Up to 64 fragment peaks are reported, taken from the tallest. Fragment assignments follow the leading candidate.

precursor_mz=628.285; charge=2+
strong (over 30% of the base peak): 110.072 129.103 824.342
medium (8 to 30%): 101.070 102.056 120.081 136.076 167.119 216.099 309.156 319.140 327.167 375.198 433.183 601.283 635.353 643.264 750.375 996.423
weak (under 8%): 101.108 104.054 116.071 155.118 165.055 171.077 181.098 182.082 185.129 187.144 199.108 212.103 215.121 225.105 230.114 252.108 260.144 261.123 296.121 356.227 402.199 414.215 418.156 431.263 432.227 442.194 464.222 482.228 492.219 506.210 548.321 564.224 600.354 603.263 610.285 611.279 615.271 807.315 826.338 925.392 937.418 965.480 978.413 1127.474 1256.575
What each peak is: y1 at 182.08; y2 at 319.14; y3 at 433.18; y4 at 564.22; y6 at 824.34; y7 at 925.39; y8 at 996.42; y9 at 1127.47; b2 at 260.14; b4 at 432.23; b8 at 937.42; y6-NH3 at 807.32; y8-H2O at 978.41; b4-H2O at 414.22; a1 at 101.11; PYMN internal at 506.21; PYMNH internal at 643.26; imm. M at 104.05; imm. H at 110.07; imm. Y at 136.08
Ranking:
* KMATPYMNHY (almost certain)
Chemical formula: C56H82N14O15S2
Calculated mass: 1254.5525 Da
Backbone bonds with an ion: 8 of 9
Order not shown by the fragments: P5-Y6

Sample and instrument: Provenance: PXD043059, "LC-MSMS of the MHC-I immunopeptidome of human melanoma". Species of origin: Homo sapiens. The sample: extract: MHC class I immunoprecipitated peptides. No digest: the peptides were measured without adding a protease. For these measurements the instrument was orbitrap.